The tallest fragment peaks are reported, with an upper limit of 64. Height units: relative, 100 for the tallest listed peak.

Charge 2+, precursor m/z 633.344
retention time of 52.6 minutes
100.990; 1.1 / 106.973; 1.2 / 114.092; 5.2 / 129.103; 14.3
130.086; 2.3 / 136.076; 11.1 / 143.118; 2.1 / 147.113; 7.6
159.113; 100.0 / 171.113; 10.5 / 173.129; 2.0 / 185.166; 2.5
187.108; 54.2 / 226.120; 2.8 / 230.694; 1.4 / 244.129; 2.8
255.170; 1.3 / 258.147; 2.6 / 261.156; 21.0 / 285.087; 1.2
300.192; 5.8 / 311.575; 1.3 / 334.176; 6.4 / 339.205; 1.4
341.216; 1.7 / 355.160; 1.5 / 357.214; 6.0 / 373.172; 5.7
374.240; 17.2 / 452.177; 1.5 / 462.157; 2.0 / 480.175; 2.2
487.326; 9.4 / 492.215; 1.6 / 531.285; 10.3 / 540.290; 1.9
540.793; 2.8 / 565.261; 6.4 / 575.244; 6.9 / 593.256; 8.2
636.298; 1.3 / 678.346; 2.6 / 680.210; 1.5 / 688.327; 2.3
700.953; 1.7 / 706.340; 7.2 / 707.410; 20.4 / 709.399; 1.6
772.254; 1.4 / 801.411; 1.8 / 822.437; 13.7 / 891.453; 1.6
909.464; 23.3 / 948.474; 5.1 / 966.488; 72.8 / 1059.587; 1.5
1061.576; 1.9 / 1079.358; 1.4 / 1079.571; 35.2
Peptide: SVIGSN[Deamidated]GYILNK
Match probability: 99%
Intensity explained: 85% | Residues whose order the peaks leave open: S1-V2, G7-Y8
Annotation:
y1-H2O 129.103
y1-NH3 130.086
imm. Y 136.076
IG-CO internal 143.118
y1 147.113
a2 159.113
IG internal 171.113
b2 187.108
y2-NH3 244.129
IGS internal 258.147
y2 261.156
b3 300.192
GYI internal 334.176
b4-H2O 339.205
ILN internal 341.216
b4 357.214
IGSN[Deamidated] internal 373.172
y3 374.240
y4 487.326
y10-H2O++ 531.285
y10++ 540.290
y6 707.410
y7 822.437
y8-H2O 891.453
y8 909.464
y9-H2O 948.474
y9 966.488
y10 1079.571

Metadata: Organism of origin: Homo sapiens. Sample details: strain: SUP-B15; material: cells; extract: HLA class I bound peptides (immunoprecipitation); method: Q Exactive. Fragmentation method: HCD.